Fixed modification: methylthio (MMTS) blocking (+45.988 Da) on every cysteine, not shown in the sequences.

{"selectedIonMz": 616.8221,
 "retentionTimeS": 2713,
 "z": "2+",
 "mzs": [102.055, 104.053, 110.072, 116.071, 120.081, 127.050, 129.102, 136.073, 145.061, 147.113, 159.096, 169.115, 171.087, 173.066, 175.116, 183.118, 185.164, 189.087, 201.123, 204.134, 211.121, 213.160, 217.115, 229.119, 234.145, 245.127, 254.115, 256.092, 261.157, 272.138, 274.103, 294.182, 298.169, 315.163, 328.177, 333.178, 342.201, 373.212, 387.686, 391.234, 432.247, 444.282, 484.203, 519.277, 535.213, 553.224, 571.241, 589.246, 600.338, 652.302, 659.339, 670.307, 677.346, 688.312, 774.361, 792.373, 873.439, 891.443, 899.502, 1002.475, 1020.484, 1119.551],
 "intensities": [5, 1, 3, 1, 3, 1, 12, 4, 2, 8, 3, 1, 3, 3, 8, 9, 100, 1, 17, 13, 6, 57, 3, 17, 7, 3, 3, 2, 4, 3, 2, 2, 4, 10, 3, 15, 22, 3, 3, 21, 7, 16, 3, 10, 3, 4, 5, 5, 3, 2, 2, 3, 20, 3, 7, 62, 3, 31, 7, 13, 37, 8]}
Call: IVEVN(deam)GTSVEGK
Estimated probability: 99%
Modifications: deamidation on N5
Formula: C52H89N13O21
Monoisotopic mass: 1231.6296 Da
Matched intensity: 75%
Cleavages seen: 10 of 11
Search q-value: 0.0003
Ions assigned:
- a2, 185.164
- y8, 792.373
- b2, 213.160
- y10, 1020.484
- y9, 891.443
- b3, 342.201
- y7, 677.346
- VE internal, 229.119
- VE-CO internal, 201.123
- y3, 333.178
- y2, 204.134
- y10-H2O, 1002.475
- y1-H2O, 129.102
- y5, 519.277
- y3-H2O, 315.163
- y1, 147.113
- y11, 1119.551
- y4, 432.247
- y8-H2O, 774.361
- immonium E, 102.055
- y8-H2O^2, 387.686
- y9-H2O, 873.439
- N(deam)GT internal, 274.103
- y7-H2O, 659.339
- N(deam)GT-H2O internal, 256.092
- TS internal, 189.087

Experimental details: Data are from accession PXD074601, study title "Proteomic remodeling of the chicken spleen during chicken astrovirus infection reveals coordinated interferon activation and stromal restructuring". The biological source of the sample is Gallus gallus. The peptides come from proteins digested with trypsin. Recorded on Q Exactive.